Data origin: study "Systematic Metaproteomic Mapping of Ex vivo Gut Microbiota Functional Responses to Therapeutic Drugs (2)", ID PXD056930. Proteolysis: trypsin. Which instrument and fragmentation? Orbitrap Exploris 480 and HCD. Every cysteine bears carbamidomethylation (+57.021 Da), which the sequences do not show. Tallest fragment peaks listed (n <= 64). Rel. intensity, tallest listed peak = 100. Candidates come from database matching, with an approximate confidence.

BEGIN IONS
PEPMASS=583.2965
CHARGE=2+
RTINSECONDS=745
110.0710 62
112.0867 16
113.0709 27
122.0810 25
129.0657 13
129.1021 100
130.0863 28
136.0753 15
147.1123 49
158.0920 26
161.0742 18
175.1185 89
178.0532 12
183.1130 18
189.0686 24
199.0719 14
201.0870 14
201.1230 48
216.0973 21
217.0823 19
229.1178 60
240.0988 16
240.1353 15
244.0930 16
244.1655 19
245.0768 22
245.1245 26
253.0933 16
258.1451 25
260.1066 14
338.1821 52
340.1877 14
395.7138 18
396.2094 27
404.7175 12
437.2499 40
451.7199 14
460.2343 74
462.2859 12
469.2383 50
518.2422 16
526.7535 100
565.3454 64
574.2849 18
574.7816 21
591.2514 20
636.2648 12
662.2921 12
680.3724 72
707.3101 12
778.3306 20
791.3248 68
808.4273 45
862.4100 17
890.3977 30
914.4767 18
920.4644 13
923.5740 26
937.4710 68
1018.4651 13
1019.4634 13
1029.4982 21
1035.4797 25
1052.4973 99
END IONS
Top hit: IDEQDKVYR
Conf.: 0.99
Modified residues: none; Molecular formula: C50H80N14O18; Theoretical neutral mass: 1164.5775 Da; Observed mass: 1164.578 Da
Fragment matches: {"y1": 175.1185, "y2": 338.1821, "y3": 437.2499, "y4": 565.3454, "y5": 680.3724, "y6": 808.4273, "y6^2+": 404.7175, "y7": 937.4710, "y7^2+": 469.2383, "y8": 1052.4973, "y8^2+": 526.7535, "b2": 229.1178, "y1-17": 158.0920, "y6-18^2+": 395.7138, "y6-17^2+": 396.2094, "y7-18^2+": 460.2343, "y8-17": 1035.4797, "y8-17^2+": 518.2422, "a2": 201.1230, "parent-18^2+": 574.2849, "parent-17^2+": 574.7816, "int. QD-28": 216.0973, "int. DE-28": 217.0823, "int. QD": 244.0930, "int. DE": 245.0768, "Imm-R-17": 112.0867, "Imm-Y": 136.0753}